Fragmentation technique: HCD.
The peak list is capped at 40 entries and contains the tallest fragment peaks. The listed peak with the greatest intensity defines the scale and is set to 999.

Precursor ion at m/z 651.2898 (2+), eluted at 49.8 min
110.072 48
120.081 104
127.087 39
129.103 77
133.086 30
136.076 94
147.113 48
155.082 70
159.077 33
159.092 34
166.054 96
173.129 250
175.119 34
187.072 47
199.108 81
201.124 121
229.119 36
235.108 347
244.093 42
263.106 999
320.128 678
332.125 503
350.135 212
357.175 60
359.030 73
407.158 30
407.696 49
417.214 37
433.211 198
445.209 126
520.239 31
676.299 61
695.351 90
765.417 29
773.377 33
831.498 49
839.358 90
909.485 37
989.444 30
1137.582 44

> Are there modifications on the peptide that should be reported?
Yes, it is modified: oxidation on M12.

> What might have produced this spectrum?
DFSIYGGELGPM[Oxidation] [firm]

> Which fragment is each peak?
- y1, 166.05
- y3, 320.13
- y4, 433.21
- y7, 676.30
- y8, 839.36
- b2, 263.11
- b3, 350.14
- y2-64, 199.11
- b3-18, 332.13
- b4-18, 445.21
- a2, 235.11
- internal GP-28, 127.09
- internal GP, 155.08
- internal GE-28, 159.08
- internal SI-28, 173.13
- internal GE, 187.07
- internal SI, 201.12
- internal GGE, 244.09
- internal GGEL, 357.18
- internal YGGE, 407.16
- imm F, 120.08
- imm Y, 136.08

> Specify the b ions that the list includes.
b2 and b3.

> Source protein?
Long-chain-fatty-acid--CoA ligase ACSBG2 (ACSBG2, Q5FVE4), residues 634 to 645.